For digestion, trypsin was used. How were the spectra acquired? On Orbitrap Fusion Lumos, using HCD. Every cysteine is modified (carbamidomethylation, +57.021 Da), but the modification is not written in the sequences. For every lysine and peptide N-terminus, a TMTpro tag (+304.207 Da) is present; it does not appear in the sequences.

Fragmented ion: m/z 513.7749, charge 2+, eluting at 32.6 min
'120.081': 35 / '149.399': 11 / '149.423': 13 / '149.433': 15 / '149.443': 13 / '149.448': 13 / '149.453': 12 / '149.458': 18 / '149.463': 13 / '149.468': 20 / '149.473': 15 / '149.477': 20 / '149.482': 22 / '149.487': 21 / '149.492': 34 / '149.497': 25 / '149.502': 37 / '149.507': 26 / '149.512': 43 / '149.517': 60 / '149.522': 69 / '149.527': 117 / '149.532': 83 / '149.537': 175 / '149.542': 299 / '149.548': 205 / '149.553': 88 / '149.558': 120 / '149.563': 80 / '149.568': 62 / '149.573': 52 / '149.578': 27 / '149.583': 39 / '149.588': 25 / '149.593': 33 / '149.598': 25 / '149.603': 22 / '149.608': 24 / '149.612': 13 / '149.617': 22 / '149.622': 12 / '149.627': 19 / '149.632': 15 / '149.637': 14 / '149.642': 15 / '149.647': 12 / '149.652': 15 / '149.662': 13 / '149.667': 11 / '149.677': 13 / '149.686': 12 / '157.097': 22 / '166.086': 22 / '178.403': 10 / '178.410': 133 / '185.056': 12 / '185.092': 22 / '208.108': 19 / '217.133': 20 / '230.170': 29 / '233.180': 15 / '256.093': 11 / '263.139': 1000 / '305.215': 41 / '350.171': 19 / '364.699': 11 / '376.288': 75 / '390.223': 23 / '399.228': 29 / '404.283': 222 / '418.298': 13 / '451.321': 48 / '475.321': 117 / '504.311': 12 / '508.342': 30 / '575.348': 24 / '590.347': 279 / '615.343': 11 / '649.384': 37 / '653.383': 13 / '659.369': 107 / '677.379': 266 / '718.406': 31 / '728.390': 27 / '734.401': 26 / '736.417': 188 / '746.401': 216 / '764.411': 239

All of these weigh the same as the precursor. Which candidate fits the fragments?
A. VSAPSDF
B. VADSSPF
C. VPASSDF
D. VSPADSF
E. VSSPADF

Option B.

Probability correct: 0.98
Matched peaks:
- 263.139: y2
- 590.347: b3
- 677.379: b4
- 764.411: b5
- 404.283: b1
- 746.401: b5-H2O
- 736.417: a5
- 475.321: b2
- 659.369: b4-H2O
- 376.288: a1
- 305.215: cleaved tag
- 649.384: a4
- 120.081: immonium F
- 157.097: SP-CO internal
- 166.086: y1
- 185.092: SP internal
- 350.171: y3